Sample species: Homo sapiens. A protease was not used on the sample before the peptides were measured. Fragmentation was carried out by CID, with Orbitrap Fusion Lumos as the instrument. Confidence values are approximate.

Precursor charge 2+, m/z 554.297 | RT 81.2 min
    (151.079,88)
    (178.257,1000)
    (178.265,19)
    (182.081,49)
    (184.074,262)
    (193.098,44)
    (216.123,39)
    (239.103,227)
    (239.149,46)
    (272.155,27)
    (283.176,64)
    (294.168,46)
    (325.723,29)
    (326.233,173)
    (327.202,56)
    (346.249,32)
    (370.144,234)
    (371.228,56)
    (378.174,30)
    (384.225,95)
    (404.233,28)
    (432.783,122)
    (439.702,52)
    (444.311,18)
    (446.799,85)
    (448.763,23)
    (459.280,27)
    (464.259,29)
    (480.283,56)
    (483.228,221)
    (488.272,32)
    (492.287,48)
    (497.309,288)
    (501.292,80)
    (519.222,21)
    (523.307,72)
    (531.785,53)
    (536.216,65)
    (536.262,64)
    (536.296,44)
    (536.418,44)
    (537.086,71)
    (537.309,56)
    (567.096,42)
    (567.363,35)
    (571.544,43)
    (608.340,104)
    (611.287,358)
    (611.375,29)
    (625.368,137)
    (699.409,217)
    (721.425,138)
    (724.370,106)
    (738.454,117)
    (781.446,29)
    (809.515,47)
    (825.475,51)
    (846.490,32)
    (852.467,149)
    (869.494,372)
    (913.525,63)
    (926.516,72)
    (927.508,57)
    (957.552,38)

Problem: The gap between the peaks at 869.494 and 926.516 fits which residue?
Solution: The residue matching the gap of 57.022 is glycine (G), residue mass 57.021.

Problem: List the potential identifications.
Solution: VIGNIGALMGY - 0.99

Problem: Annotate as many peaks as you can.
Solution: 182.081 is y1, 239.103 is y2, 370.144 is y3, 483.228 is y4, 611.287 is y6, 724.370 is y7, 384.225 is b4, 497.309 is b5, 625.368 is b7, 738.454 is b8, 869.494 is b9, 926.516 is b10, 480.283 is b5-NH3, 537.309 is b6-NH3, 608.340 is b7-NH3, 721.425 is b8-NH3, 852.467 is b9-NH3

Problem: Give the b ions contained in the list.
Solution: b4, b5, b7, b8, b9 and b10.

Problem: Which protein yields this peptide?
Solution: Interferon alpha-inducible protein 6 (IFI6, P09912), residues 107 to 117.